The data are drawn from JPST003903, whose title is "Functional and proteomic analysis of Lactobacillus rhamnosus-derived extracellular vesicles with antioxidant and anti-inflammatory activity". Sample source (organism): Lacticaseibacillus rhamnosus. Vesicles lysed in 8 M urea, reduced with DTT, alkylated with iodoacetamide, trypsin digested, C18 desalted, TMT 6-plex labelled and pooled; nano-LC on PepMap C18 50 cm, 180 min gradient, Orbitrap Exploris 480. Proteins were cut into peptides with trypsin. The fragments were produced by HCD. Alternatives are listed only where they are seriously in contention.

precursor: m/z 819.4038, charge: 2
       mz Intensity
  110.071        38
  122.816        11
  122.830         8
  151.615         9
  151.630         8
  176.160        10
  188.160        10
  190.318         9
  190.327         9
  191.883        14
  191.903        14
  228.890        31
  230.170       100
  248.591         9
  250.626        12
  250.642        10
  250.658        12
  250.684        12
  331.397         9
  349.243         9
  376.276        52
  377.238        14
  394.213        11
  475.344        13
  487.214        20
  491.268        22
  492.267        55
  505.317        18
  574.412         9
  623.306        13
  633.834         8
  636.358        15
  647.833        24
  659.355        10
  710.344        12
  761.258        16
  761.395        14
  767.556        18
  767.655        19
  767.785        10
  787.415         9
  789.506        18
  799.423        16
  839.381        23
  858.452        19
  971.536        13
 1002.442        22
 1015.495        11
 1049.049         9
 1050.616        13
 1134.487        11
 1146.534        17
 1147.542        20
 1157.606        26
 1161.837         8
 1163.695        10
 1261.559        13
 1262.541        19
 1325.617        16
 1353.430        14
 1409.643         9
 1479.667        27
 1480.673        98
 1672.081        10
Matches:
1) (+229.16)-FDMSEYMEK(+229.16) (0.99)
Monoisotopic mass: 1636.7883 Da
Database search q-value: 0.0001
Measured neutral mass: 1636.793 Da
Annotated peaks: y1 +K(+229.16) = 376.276 | y2 +E = 505.317 | y3 +M = 636.358 | y4 +Y = 799.423 | y6 +SE = 1015.495 | y7 +M = 1146.534 | y8 +D = 1261.559 | b1 +(+229.16)-F = 377.238 | b2 +D = 492.267 | b3 +M = 623.306 | b4 +S = 710.344 | b5 +E = 839.381 | b6 +Y = 1002.442 | a1 = 349.243 | whole tag = 230.170 | y7 13C = 1147.542
Probably co-isolated: (+229.16)-LSGGDQALADHLNFSQVVK(+229.16) (3+, m/z 819.79): y2 = 475.344 | y3 = 574.412 | b5 = 659.355 | b6 = 787.415 | y5 = 789.506 | b7 = 858.452 | b8 = 971.536 | y7 = 1050.616 | b10 = 1157.606 | y8 = 1163.695